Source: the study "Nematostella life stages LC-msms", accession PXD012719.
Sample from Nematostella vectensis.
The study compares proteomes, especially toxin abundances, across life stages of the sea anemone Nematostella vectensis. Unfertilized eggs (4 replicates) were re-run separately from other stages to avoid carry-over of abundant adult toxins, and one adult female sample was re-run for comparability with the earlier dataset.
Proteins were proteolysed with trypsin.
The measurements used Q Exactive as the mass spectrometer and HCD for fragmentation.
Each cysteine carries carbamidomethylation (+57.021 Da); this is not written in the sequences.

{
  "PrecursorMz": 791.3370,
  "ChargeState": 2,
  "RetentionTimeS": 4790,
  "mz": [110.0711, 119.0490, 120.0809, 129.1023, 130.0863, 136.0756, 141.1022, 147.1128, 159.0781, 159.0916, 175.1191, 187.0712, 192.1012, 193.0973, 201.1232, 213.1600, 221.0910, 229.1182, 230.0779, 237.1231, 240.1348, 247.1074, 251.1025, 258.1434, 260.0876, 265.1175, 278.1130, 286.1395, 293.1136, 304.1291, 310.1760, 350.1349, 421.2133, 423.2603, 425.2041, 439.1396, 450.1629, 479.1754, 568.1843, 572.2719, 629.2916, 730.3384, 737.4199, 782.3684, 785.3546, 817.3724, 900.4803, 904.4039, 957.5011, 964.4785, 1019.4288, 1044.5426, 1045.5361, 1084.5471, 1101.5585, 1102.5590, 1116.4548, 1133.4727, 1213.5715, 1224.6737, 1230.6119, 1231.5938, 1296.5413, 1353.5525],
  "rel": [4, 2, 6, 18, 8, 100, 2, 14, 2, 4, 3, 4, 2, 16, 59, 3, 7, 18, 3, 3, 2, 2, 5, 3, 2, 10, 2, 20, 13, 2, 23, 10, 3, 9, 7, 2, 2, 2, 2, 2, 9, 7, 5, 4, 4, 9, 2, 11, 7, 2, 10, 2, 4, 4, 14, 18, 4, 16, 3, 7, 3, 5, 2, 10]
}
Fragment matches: y1 +K 147.1128 | y2 +Y 310.1760 | y3 +D 425.2041 | y4 +F 572.2719 | y5 +G 629.2916 | y6 +T 730.3384 | y7 +S 817.3724 | y8 +S 904.4039 | y9 +D 1019.4288 | y10 +N 1133.4727 | y11 +Y 1296.5413 | y12 +G 1353.5525 | b2 +DI 229.1182 | b3 +G 286.1395 | y1-H2O 129.1023 | y1-NH3 130.0863 | y10-NH3 1116.4548 | a2 201.1232 | a3 258.1434 | int TG 159.0781 | int GY-CO 193.0973 | int GY 221.0910 | int ND 230.0779 | int YN 278.1130 | int GYND 450.1629 | immonium F 120.0809 | immonium Y 136.0756
Candidate sequences:
#1 DIGYNDSSTGFDYK (prob. 0.99)
Mods: none | Molecular formula: C69H96N16O27 | Backbone bonds with an ion: 12 of 13 | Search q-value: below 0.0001 | Protein's organism: Nematostella vectensis | Order taken from the database: D1-I2